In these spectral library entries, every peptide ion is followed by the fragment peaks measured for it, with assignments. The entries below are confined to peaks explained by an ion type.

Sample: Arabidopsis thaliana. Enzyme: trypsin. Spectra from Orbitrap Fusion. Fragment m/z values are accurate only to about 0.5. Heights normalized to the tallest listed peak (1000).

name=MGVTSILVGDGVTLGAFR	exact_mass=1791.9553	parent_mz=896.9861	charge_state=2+
|m/z|relative abundance|label|
|---|---|---|
|175.1|46|y1|
|189.2|71|b2|
|288.3|55|b3|
|371.1|74|b4-H2O|
|389.2|54|b4|
|433.3|50|y4-NH3|
|450.2|150|y4|
|458.3|96|b5-H2O|
|563.3|68|y5|
|571.3|160|b6-H2O|
|589.3|46|b6|
|664.5|71|y6|
|684.4|58|b7-H2O|
|763.5|62|y7|
|801.4|42|b8|
|820.5|383|y8|
|821.5|260|y8 13C|
|935.5|152|y9|
|936.6|89|y9 13C|
|992.5|1000|y10|
|993.5|580|y10 13C|
|1091.6|708|y11|
|1092.6|375|y11 13C|
|1204.7|753|y12|
|1205.7|569|y12 13C|
|1317.8|93|y13|
|1404.9|193|y14|
|1405.9|113|y14 13C|
|1505.9|55|y15|
$$$$
Probability correct: 99%

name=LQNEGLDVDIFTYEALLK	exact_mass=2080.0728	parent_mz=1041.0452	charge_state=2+
|m/z|relative abundance|label|
|---|---|---|
|242.3|465|b2|
|356.2|318|b3|
|524.2|280|b5-H2O|
|525.3|284|b5-NH3|
|542.2|335|b5|
|573.4|289|y5|
|638.4|260|b6-NH3|
|736.4|272|y6|
|837.6|355|y7|
|984.4|1000|b9 or y8|
|1212.7|797|y10|
|1213.6|368|y10 13C|
|1426.8|729|y12|
$$$$
Probability correct: 99%